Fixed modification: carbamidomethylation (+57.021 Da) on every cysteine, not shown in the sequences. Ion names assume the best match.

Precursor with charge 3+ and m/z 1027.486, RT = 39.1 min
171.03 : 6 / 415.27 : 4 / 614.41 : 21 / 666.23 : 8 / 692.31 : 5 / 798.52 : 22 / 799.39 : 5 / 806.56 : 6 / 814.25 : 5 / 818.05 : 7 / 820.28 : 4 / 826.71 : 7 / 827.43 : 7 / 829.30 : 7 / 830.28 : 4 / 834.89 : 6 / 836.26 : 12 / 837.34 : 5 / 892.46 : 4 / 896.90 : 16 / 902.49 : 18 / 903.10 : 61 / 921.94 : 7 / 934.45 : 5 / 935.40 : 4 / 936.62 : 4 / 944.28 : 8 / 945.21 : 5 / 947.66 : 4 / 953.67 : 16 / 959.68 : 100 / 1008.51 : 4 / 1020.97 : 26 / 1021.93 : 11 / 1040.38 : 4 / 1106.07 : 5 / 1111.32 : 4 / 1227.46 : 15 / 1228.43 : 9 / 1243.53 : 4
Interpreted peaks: nothing assigned
Matches: no confident match
Precursor neutral mass: 3079.436 Da

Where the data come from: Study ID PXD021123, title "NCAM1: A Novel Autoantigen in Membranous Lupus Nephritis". The biological source of the sample is Homo sapiens. The protease here was trypsin. How were the spectra acquired? On Orbitrap Fusion Lumos, using HCD. Fragment masses are of low resolution, good to about 0.5 m/z.